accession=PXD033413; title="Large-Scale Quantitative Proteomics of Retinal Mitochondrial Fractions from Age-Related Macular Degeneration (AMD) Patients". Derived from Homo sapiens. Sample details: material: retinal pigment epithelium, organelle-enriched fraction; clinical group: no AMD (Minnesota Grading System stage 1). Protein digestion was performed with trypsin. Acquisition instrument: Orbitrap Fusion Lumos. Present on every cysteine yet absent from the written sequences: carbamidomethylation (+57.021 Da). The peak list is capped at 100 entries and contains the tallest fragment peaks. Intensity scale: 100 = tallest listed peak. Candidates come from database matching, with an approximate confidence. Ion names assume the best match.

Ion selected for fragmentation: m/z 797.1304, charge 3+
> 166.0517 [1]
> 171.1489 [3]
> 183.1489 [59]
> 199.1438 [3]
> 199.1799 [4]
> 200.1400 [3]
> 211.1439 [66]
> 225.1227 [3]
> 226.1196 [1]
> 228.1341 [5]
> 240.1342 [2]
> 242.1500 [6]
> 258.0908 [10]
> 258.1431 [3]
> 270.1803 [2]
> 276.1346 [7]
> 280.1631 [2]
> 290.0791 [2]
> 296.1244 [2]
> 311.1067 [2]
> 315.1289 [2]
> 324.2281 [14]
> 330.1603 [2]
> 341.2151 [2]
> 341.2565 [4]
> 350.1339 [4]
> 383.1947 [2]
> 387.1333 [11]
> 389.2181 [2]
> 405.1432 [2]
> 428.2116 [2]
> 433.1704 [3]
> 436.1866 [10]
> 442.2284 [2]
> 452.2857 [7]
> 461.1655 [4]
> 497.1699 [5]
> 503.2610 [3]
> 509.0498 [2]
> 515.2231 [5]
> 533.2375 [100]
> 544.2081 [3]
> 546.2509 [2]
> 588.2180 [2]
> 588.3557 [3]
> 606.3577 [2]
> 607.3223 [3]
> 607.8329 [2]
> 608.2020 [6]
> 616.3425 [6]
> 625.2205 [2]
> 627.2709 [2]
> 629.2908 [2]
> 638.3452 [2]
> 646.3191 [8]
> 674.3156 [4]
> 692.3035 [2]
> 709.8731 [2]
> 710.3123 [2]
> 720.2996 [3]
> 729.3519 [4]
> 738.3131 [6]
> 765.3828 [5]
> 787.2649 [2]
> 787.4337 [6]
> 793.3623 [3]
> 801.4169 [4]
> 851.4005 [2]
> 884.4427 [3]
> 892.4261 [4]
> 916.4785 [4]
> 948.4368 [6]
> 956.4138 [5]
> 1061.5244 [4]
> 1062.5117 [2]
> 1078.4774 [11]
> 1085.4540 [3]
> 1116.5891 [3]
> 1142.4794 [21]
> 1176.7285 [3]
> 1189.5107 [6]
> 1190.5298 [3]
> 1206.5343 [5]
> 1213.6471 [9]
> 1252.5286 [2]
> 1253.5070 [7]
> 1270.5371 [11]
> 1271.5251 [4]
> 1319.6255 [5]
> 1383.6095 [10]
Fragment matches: {"y7": 787.4337, "y8 +E": 916.4785, "y10 +SL": 1116.5891, "y11 +P": 1213.6471, "y11++": 607.3223, "b2 +VV": 199.1438, "b3 +A": 270.1803, "b12": 1176.7285, "a2": 171.1489}
Ranked matches:
- VVALASKPLPTVPSLEAAQQLTR (0.90)
Mods: none
Intensity explained: 6%
Bond coverage: 6 of 22
From protein: Polyamine-transporting ATPase 13A2 (ATP13A2, Q9NQ11)